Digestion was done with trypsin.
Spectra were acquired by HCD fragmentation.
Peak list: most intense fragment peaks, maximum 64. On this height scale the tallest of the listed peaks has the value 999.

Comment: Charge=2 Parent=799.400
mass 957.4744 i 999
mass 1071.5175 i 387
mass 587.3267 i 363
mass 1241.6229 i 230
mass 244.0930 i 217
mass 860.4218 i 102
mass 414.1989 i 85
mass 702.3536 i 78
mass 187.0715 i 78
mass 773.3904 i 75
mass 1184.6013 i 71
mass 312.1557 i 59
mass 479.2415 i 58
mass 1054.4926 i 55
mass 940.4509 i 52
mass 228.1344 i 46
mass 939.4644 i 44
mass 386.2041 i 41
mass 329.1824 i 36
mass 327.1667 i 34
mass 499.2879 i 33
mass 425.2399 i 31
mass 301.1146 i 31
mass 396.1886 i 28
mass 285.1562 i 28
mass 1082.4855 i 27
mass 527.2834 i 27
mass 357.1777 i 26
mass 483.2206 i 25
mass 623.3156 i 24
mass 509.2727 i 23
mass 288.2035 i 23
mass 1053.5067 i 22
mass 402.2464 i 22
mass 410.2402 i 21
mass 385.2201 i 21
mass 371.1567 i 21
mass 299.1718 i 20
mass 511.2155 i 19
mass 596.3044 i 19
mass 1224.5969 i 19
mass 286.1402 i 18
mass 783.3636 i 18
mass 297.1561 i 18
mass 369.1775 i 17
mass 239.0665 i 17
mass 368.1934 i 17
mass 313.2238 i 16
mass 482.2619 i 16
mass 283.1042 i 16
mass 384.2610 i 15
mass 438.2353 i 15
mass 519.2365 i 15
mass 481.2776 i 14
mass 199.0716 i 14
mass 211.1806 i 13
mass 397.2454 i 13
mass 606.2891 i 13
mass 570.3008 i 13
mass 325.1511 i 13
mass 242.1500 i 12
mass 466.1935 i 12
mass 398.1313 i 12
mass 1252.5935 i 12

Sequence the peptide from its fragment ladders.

From precursor m/z 799.400 and charge 2+, the neutral mass comes to 1596.785 Da.

Reading the y ions from the C-terminus, with water plus a proton (19.018) as the start:
y2 288.2035: +269.1857 = tentatively L/I + R, order unknown
y3 402.2464: +114.0429 = N
y5 587.3267: +185.0803 = tentatively A + N, or G + Q, order unknown
y6 702.3536: +115.0269 = D
y7 773.3904: +71.0368 = A
y8 860.4218: +87.0314 = S
y9 957.4744: +97.0526 = P
y10 1071.5175: +114.0431 = N
y11 1184.6013: +113.0838 = L/I
y12 1241.6229: +57.0216 = G
From the final y ion to the whole peptide (MH+): 356.17 = an unassigned stretch

The b-ion series, read from the N-terminus, with a start of 1.007 (one proton):
b 187.0715: +186.0642 = tentatively W, or A + D, or E + G, order unknown
b 244.0930: +57.0215 = G
b 357.1777: +113.0847 = L/I
b 414.1989: +57.0212 = G
b 527.2834: +113.0845 = L/I

What the steps support is {186.0642}GLGLNPSAD{185.0803}N{269.1857}; they leave the rest open. L stands for leucine or isoleucine, which have the same mass.

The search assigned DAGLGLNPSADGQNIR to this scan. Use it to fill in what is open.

- DA: calculated 186.064, observed 186.0642
- GQ: calculated 185.080, observed 185.0803
- IR: calculated 269.185, observed 269.1857
The peptide's calculated mass is 1596.786 Da.

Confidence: near certain
Ion assignments:
m/z 187.07: b2
m/z 228.13: int. LN
m/z 242.15: int. AGL
m/z 244.09: b3
m/z 285.16: int. GLN
m/z 288.20: y2
m/z 299.17: int. AGLG
m/z 301.11: int. DGQ
m/z 329.18: a4
m/z 357.18: b4
m/z 371.16: int. PSAD
m/z 385.22: y3-NH3
m/z 386.20: a5
m/z 396.19: b5-H2O
m/z 402.25: y3
m/z 414.20: b5
m/z 479.24: y9(2+)
m/z 499.29: a6
m/z 509.27: b6-H2O
m/z 527.28: b6
m/z 570.30: y5-NH3
m/z 587.33: y5
m/z 623.32: b7-H2O
m/z 702.35: y6
m/z 773.39: y7
m/z 860.42: y8
m/z 939.46: y9-H2O
m/z 940.45: y9-NH3
m/z 957.47: y9
m/z 1053.51: y10-H2O
m/z 1054.49: y10-NH3
m/z 1071.52: y10
m/z 1184.60: y11
m/z 1224.60: y12-NH3
m/z 1241.62: y12